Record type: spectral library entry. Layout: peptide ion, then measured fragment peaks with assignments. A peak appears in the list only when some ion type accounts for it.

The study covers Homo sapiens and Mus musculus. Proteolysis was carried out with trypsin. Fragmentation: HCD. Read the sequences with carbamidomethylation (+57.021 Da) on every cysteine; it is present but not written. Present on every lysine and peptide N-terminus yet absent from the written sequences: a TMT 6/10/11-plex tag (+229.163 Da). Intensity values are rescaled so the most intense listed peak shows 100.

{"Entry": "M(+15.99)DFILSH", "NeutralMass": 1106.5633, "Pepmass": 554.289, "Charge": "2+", "ions": [
  {"moz": 110.071, "ab": 39.4, "ann": "immonium H"},
  {"moz": 120.081, "ab": 6.9, "ann": "immonium F"},
  {"moz": 156.077, "ab": 100.0, "ann": "y1+"},
  {"moz": 225.098, "ab": 31.6, "ann": "y2-H2O+"},
  {"moz": 230.170, "ab": 55.6, "ann": "intact tag"},
  {"moz": 243.109, "ab": 46.3, "ann": "y2+"},
  {"moz": 356.191, "ab": 7.0, "ann": "y3+"},
  {"moz": 428.234, "ab": 32.0, "ann": "b2-CH4SO+"},
  {"moz": 492.233, "ab": 20.3, "ann": "b2+"},
  {"moz": 522.293, "ab": 7.4, "ann": "prec-CH4SO++"},
  {"moz": 575.303, "ab": 43.1, "ann": "b3-CH4SO+"},
  {"moz": 639.301, "ab": 31.0, "ann": "b3+"},
  {"moz": 688.386, "ab": 49.0, "ann": "b4-CH4SO+"},
  {"moz": 752.384, "ab": 18.1, "ann": "b4+"},
  {"moz": 801.469, "ab": 22.7, "ann": "b5-CH4SO+"},
  {"moz": 865.467, "ab": 6.4, "ann": "b5+"},
  {"moz": 888.502, "ab": 10.8, "ann": "b6-CH4SO+"}
]}
Confidence: 0.98

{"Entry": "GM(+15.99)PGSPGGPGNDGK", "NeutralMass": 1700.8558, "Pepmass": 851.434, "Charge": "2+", "ions": [
  {"moz": 230.170, "ab": 89.2, "ann": "intact tag"},
  {"moz": 259.197, "ab": 6.6, "ann": "a1+"},
  {"moz": 287.192, "ab": 32.6, "ann": "b1+"},
  {"moz": 370.229, "ab": 28.3, "ann": "b2-CH4SO+"},
  {"moz": 433.298, "ab": 100.0, "ann": "y2+"},
  {"moz": 434.231, "ab": 13.1, "ann": "b2+"},
  {"moz": 514.274, "ab": 8.4, "ann": "y9++"},
  {"moz": 524.306, "ab": 18.2, "ann": "b4-CH4SO+"},
  {"moz": 548.324, "ab": 9.7, "ann": "y3+"},
  {"moz": 611.338, "ab": 39.3, "ann": "b5-CH4SO+"},
  {"moz": 816.447, "ab": 27.2, "ann": "y6+"},
  {"moz": 819.440, "ab": 97.6, "ann": "prec-CH4SO++"},
  {"moz": 873.457, "ab": 16.6, "ann": "y7+"},
  {"moz": 1027.540, "ab": 51.8, "ann": "y9+"},
  {"moz": 1205.574, "ab": 17.4, "ann": "b12-CH4SO+"},
  {"moz": 1268.653, "ab": 24.9, "ann": "y12+"}
]}
Confidence: 0.99